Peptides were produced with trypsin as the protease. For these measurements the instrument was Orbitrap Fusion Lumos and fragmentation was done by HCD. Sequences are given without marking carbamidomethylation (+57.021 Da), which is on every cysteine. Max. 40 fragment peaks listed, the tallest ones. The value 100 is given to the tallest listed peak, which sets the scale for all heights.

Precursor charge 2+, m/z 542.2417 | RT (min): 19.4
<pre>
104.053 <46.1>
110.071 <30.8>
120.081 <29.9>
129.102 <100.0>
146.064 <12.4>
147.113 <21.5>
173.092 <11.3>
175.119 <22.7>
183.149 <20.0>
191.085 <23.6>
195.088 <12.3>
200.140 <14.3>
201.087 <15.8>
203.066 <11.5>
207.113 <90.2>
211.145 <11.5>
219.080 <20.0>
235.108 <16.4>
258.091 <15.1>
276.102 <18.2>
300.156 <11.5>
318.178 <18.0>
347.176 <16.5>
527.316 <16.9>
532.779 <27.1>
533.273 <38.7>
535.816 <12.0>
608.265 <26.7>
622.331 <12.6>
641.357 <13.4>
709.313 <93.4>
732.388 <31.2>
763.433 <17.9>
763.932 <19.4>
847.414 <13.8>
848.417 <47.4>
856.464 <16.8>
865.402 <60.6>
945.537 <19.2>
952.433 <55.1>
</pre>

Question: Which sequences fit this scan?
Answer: MSGVTCCLR (near certain, 99%)

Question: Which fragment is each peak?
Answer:
mz,ion
175.119,y1+
608.265,y4+
709.313,y5+
865.402,y7+
952.433,y8+
219.080,b2+
276.102,b3+
258.091,b3-H2O+
191.085,a2+
104.053,M immonium

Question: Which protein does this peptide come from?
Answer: Tubulin beta-4 chain (TUBB4, P24636), residues 233 to 241 (other genes whose proteins hold it: 11).

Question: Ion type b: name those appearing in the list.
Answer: b2 and b3.

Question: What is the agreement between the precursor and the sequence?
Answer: Error +1.6 ppm vs. calculated m/z 542.2408.

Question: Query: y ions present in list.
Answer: y1, y4, y5, y7 and y8.